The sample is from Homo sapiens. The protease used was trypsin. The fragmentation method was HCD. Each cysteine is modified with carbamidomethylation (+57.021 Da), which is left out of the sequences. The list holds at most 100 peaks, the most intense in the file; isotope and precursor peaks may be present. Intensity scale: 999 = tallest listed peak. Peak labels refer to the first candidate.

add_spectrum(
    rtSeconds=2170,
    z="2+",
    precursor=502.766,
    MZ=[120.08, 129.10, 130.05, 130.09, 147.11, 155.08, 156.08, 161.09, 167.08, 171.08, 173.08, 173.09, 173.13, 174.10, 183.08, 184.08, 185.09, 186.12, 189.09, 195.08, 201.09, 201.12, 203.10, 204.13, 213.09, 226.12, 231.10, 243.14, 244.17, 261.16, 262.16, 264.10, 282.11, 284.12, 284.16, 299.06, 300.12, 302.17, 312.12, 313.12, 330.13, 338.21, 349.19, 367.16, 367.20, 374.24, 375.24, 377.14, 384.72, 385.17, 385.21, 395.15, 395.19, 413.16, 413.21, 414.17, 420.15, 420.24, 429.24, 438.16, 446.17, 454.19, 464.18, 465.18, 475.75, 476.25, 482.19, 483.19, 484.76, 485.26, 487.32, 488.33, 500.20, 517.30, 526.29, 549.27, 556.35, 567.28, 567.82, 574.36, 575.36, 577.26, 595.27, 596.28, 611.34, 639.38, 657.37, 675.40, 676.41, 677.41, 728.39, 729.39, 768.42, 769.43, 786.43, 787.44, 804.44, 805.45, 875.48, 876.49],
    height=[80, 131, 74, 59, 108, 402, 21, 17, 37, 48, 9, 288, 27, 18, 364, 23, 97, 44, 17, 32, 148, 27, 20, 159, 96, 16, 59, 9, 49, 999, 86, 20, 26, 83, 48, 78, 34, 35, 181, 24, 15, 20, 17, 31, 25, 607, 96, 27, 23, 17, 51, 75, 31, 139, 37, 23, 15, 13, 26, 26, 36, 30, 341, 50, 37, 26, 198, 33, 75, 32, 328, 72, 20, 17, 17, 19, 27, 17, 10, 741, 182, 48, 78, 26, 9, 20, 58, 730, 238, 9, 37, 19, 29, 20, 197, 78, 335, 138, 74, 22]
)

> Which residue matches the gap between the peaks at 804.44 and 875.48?
The interval measures 71.04 and matches alanine (A), residue mass 71.04.

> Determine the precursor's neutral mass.
That works out to 1003.517 Da: (m/z − 1.00728) × 2.

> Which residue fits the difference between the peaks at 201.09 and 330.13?
Gap: 129.04 | Match: glutamate (E) | Residue mass: 129.04

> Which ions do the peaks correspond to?
mz,ion
147.11,y1+ +K
204.13,y2+ +G
261.16,y3+ +G
374.24,y4+ +L
487.32,y5+ +L
244.17,y5++
574.36,y6+ +S
675.40,y7+ +T
338.21,y7++
804.44,y8+ +E
875.48,y9+ +A
201.09,b2+ +EA
330.13,b3+ +E
129.10,y1-H2O+
130.09,y1-NH3+
186.12,y2-H2O+
243.14,y3-H2O+
556.35,y6-H2O+
786.43,y8-H2O+
429.24,y9-H2O++
183.08,b2-H2O+
312.12,b3-H2O+
500.20,b5-H2O+
173.09,a2+
161.09,internal TS-CO
171.08,internal TS-H2O
173.13,internal SL-CO
189.09,internal TS
201.12,internal SL
203.10,internal ET-CO
213.09,internal ET-H2O
231.10,internal ET
284.16,internal TSL-H2O
302.17,internal TSL
174.10,a2+ iso1
184.08,b2-H2O+ iso1
262.16,y3+ iso1
313.12,b3-H2O+ iso1
375.24,y4+ iso1
488.33,y5+ iso1
575.36,y6+ iso1
676.41,y7+ iso1
677.41,y7+ iso2
787.44,y8-H2O+ iso1
805.45,y8+ iso1
876.49,y9+ iso1

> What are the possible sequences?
{"EAETSLLGGK": "99%"}

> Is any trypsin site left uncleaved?
None were missed.

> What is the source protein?
Nephrocystin-3 (NPHP3, Q7Z494), residues 1292 to 1301.

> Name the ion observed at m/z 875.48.
That's y9+ at m/z 875.48, in other words the last 9 residues (AETSLLGGK), charge 1+.

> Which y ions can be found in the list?
y1, y2, y3, y4, y5, y6, y7, y8 and y9.